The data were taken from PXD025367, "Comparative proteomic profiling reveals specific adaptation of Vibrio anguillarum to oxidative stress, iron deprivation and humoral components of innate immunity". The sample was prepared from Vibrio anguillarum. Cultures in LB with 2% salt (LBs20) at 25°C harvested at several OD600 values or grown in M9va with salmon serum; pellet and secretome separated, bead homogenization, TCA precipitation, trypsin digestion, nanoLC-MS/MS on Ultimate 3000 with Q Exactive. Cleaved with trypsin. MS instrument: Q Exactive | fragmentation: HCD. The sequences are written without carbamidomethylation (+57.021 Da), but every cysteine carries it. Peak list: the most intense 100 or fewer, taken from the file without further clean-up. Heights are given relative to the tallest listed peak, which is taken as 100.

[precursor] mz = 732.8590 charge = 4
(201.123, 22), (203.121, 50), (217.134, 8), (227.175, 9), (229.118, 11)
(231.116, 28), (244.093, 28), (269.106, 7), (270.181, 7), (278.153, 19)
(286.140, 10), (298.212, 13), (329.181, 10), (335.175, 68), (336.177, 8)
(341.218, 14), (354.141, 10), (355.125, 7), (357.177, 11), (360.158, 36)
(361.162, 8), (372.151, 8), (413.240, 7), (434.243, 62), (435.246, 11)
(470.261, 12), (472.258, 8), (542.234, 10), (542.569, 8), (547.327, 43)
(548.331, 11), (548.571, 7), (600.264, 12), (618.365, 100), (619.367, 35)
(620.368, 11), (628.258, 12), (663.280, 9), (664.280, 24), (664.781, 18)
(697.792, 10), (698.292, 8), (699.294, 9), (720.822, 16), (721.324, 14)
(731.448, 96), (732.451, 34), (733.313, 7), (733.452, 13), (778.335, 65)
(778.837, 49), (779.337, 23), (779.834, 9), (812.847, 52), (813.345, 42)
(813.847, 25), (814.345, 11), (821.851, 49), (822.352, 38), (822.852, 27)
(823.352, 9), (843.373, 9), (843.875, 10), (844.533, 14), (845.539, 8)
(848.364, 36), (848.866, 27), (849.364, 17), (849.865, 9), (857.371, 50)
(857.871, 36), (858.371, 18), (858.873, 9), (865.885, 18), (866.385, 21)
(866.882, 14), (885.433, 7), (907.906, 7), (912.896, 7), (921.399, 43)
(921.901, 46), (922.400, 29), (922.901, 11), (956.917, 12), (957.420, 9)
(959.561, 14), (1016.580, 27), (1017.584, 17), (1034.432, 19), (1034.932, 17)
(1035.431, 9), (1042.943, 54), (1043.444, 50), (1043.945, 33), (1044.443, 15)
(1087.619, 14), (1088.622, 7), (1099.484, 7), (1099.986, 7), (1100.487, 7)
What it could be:
* MVEMHANDRNELDSAQAGDIIAIVGMK, 99%
Modifications: none; Calculated monoisotopic mass: 2927.3939 Da; Mass error: +4.4 ppm; Matched intensity: 84%; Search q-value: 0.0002; Protein: Elongation factor G (fusA, A0A191W5W9); Observed mass: 2927.407 Da
Explained peaks:
278.153	y2
335.175	y3
434.243	y4
547.327	y5
618.365	y6
844.533	y8
959.561	y9
1016.580	y10
1087.619	y11
231.116	b2
360.158	b3
628.258	b5
699.294	b6
664.280	b11(2+)
720.822	b12(2+)
778.335	b13(2+)
821.851	b14(2+)
857.371	b15(2+)
921.399	b16(2+)
956.917	b17(2+)
1042.943	b19(2+)
1099.484	b20(2+)
812.847	b14-H2O(2+)
848.364	b15-H2O(2+)
1034.432	b19-NH3(2+)
203.121	a2
600.264	a5
201.123	internal VE-CO
227.175	internal II
229.118	internal VE
244.093	internal NE
269.106	internal MH
270.181	internal IVG
286.140	internal GDI
298.212	internal IIA
341.218	internal AIVG
357.177	internal NEL
372.151	internal QAGD
413.240	internal DIIA
336.177	y3+i
361.162	b3+i
435.246	y4+i
548.331	y5+i
619.367	y6+i
620.368	y6+2i
664.781	b11(2+)+i
721.324	b12(2+)+i
778.837	b13(2+)+i
779.337	b13(2+)+2i
779.834	b13(2+)+3i
813.345	b14-H2O(2+)+i
813.847	b14-H2O(2+)+2i
814.345	b14-H2O(2+)+3i
822.352	b14(2+)+i
822.852	b14(2+)+2i
823.352	b14(2+)+3i
845.539	y8+i
848.866	b15-H2O(2+)+i
849.364	b15-H2O(2+)+2i
849.865	b15-H2O(2+)+3i
857.871	b15(2+)+i
858.371	b15(2+)+2i
858.873	b15(2+)+3i
921.901	b16(2+)+i
922.400	b16(2+)+2i
922.901	b16(2+)+3i
957.420	b17(2+)+i
1017.584	y10+i
1034.932	b19-NH3(2+)+i
1035.431	b19-NH3(2+)+2i
1043.444	b19(2+)+i
1043.945	b19(2+)+2i
1044.443	b19(2+)+3i
1088.622	y11+i
1099.986	b20(2+)+i
1100.487	b20(2+)+2i